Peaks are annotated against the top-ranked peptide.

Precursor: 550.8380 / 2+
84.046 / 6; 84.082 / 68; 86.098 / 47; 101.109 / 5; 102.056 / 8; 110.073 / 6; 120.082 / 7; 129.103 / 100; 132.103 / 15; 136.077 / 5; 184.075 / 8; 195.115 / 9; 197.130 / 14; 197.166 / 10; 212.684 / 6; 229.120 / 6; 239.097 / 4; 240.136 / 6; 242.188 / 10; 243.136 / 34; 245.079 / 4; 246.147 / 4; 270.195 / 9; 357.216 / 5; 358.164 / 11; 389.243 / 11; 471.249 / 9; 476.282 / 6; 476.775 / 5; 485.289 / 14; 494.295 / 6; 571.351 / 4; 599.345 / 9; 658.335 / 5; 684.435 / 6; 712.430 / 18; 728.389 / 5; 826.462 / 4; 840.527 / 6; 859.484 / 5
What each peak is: 132.10 -> y(1); 389.24 -> y(3); 859.48 -> y(7); 242.19 -> b(2); 357.22 -> b(3); 599.35 -> b(5); 712.43 -> b(6); 840.53 -> b(7); 485.29 -> b(8)^2+; 243.14 -> y(2)-18; 476.28 -> b(8)-18^2+; 476.78 -> b(8)-17^2+; 101.11 -> a(1); 571.35 -> a(5); 684.44 -> a(6); 358.16 -> internal-LDE; 471.25 -> internal-LDEI; 84.05 -> E-18 immonium; 84.08 -> K-17 immonium; 86.10 -> L/I immonium; 102.06 -> E immonium
What it could be:
#1 KLDEILKEI - very high, 99%
Mods: none | Calculated monoisotopic mass: 1099.6489 Da | Matched intensity: 58% | Taxon: Homo sapiens | Observed mass: 1099.661 Da

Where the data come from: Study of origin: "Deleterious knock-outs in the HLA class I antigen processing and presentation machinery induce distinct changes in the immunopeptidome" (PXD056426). Material from Homo sapiens was analysed. Recorded for this sample: strain: HAP1; material: cultured cells; extract: HLA class I immunopeptides (W6/32 immunoprecipitation). Which protease was used? None; the peptides were measured undigested. Acquisition details: instrument Q Exactive HF, fragmentation HCD.